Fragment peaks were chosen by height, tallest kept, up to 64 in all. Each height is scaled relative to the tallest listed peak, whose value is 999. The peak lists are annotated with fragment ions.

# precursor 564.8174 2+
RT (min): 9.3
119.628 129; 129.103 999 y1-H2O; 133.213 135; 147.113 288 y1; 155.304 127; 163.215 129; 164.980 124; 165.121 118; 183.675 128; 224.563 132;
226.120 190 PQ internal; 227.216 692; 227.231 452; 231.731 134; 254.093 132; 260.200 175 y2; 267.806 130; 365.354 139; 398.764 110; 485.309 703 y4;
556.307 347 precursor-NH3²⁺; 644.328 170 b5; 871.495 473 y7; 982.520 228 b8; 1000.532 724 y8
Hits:
- KEEEKPQLK 0.99
Calculated mass: 1127.6186 Da
Precursor error: +1.4 ppm
Matched intensity: 60%
Bonds covered: 5 of 8
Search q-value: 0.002
Protein match: Caldesmon 1b isoform X1 (cald1b, A0AC58IVH5)
Position in protein: 350-358
Taxon: Danio rerio
Neutral mass: 1127.620 Da
Residues whose order the peaks leave open: E3-K5, P6-Q7

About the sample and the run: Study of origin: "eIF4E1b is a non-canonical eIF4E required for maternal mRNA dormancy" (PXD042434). Source species: Danio rerio. The protein sample was treated with trypsin for digestion. Spectra were acquired by HCD fragmentation.